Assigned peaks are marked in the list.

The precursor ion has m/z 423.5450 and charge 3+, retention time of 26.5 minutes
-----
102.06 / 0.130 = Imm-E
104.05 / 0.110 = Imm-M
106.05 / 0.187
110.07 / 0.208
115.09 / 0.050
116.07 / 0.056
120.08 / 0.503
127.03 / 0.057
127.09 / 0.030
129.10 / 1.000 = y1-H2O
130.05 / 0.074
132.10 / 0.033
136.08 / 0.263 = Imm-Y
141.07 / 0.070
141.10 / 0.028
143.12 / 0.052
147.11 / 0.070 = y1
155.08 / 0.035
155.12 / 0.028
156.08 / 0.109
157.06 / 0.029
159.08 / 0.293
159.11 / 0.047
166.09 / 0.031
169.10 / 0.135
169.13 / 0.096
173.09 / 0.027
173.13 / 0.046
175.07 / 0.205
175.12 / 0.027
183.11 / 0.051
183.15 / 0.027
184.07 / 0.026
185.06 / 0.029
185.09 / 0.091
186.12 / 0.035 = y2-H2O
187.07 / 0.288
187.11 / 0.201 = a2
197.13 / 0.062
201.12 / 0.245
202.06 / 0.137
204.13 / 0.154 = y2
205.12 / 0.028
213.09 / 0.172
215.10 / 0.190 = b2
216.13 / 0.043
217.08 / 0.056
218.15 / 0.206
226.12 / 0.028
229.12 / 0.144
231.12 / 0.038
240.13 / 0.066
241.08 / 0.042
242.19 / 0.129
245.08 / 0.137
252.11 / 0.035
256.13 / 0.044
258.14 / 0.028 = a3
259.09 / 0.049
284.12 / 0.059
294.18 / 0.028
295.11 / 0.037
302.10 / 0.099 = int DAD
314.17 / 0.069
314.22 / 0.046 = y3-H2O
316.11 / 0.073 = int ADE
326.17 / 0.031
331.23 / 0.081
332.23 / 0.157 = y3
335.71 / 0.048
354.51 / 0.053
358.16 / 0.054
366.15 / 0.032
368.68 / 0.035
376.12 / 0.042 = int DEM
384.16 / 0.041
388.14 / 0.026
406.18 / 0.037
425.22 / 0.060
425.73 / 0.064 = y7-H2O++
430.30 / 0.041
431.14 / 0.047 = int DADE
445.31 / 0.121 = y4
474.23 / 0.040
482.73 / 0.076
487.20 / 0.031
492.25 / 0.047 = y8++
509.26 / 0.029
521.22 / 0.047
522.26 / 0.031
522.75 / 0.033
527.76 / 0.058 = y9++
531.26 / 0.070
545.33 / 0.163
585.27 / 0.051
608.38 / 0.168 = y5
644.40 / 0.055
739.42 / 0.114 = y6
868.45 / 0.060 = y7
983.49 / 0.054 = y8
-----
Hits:
1. VDADEMYLKGK (prob. 0.99)
PTMs: none
Molecular formula: C55H89N13O19S
Monoisotopic mass: 1267.6118 Da
Precursor mass error: +1.0 ppm
Intensity explained: 36%
Bond coverage: 9 of 10
Measured neutral mass: 1267.613 Da
Stretches of unproven order: V1-D2
Likely also present: VEEEFPDLSKHNNH, 4+, precursor 424.45. Ions: y1 156.08, b2 229.12, b3 358.16, y3 384.16, b4 487.20, y4 521.22

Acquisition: Species of origin: Siniperca chuatsi. The study profiles the peptidome of Chouguiyu, a traditional fermented mandarin fish, after 0, 4 and 8 days of fermentation, with three samples per time point. It aims to identify ACE inhibitory peptides, their precursor proteins, and the microbes whose proteases may form them. Recorded for this sample: material: fermented fish (Chouguiyu); treatment: spontaneous fermentation; time: 8 days fermentation; extract: peptide extract (0.01 M HCl, ethanol deproteinised). Peptides analyzed as is, no protease digest. Fragmentation was carried out by HCD, with Q Exactive HF as the instrument.